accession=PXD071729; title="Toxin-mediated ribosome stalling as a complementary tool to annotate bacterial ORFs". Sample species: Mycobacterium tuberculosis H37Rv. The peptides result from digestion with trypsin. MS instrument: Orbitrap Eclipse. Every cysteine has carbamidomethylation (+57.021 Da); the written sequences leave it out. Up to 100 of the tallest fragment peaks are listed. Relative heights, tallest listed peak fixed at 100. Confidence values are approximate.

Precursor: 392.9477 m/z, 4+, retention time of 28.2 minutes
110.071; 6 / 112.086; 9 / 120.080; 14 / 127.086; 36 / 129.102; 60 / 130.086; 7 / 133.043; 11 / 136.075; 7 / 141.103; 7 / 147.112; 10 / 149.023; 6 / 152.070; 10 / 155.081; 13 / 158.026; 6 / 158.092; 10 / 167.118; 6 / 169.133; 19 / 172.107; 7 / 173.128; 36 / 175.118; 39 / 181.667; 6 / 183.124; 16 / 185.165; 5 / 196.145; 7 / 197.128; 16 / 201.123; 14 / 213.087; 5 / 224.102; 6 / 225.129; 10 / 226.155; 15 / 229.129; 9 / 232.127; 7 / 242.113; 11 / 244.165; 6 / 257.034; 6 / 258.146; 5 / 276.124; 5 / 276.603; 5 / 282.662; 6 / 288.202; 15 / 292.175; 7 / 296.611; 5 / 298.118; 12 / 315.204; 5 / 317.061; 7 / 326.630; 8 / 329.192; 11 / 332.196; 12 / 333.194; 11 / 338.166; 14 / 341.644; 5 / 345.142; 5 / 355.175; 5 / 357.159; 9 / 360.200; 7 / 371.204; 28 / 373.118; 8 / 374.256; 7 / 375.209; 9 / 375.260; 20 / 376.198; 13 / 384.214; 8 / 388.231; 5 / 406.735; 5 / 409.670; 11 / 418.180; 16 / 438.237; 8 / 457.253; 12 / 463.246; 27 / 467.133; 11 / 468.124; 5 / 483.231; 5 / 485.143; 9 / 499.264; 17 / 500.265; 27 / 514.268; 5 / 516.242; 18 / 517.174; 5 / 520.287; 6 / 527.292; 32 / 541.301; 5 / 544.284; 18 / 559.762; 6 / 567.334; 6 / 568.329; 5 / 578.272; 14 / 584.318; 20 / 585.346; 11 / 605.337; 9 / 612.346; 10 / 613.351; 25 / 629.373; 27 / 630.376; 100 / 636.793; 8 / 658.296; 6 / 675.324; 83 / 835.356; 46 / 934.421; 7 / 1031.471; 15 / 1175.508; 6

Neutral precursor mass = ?
With 1.00728 as the proton mass, (m/z − 1.00728) × 4 = 1567.762 Da.

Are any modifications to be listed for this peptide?
Nope.

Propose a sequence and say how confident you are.
APKPGSPVCPDCKR [0.99]

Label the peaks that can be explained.
ion	m/z
y1+	175.118
y3+	463.246
y3++	232.127
y4+	578.272
y5+	675.324
y5++	338.166
y6+	835.356
y6++	418.180
y7+	934.421
y8+	1031.471
y8++	516.242
y9++	559.762
y11++	636.793
y1-NH3+	158.092
y5-NH3+	658.296
y6-NH3++	409.670
b6-H2O+	520.287
a2+	141.103
internal PGS-H2O	224.102
internal PGS	242.113
internal PVC	357.159
internal CPD	373.118
internal PGSPV	438.237
imm. R-NH3	112.086
imm. C(cam)	133.043